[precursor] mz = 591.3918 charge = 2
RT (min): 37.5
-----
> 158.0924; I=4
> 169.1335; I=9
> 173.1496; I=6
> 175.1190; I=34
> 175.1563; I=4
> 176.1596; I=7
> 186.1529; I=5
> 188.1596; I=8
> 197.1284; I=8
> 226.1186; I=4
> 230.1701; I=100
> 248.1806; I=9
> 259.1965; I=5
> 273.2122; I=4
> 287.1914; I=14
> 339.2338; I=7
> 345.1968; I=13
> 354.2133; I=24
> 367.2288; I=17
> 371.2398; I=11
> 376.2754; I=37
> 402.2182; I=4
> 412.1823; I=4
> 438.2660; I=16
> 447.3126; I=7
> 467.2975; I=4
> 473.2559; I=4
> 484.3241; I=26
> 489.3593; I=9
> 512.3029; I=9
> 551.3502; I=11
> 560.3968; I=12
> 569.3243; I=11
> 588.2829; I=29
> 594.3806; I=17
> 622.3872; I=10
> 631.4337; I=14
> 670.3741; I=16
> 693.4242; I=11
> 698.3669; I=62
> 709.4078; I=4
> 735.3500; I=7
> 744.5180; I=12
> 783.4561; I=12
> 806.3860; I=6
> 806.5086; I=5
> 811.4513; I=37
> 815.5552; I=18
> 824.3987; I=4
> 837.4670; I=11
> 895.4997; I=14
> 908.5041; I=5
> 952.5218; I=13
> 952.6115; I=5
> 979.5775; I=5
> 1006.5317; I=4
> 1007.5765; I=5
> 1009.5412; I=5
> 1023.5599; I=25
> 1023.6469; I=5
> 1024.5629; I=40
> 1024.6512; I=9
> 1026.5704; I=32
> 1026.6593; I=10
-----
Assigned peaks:
ion	m/z
y1 +K(tmt)	376.2754
y2 +I	489.3593
y3 +A	560.3968
y4 +A	631.4337
y5 +L	744.5180
y6 +A	815.5552
b1 +(tmt)-H	367.2288
b2 +A	438.2660
b3 +L	551.3502
b4 +A	622.3872
b5 +A	693.4242
b6 +I	806.5086
a1	339.2338
whole tag	230.1701
Assignment: (tmt)-HALAAIK(tmt) 0.99
PTMs: a TMT 6/10/11-plex tag on the N-terminus and a TMT 6/10/11-plex tag on K7; Theoretical neutral mass: 1180.7698 Da; Matched intensity: 31%; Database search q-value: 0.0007; Protein's organism: Drosophila melanogaster

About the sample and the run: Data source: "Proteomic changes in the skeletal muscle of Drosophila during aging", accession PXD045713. The sample is from Drosophila melanogaster. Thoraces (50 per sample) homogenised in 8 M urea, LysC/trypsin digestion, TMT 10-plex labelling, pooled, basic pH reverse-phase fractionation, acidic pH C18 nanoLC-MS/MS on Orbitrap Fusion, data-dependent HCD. Sample details: run type: fraction series; strain: w1118; material: thorax (skeletal muscle), male; mixed conditions: age 1 week and 8 weeks; fraction: 7. Proteolytic enzyme: trypsin. Acquisition details: instrument Orbitrap Fusion, fragmentation HCD.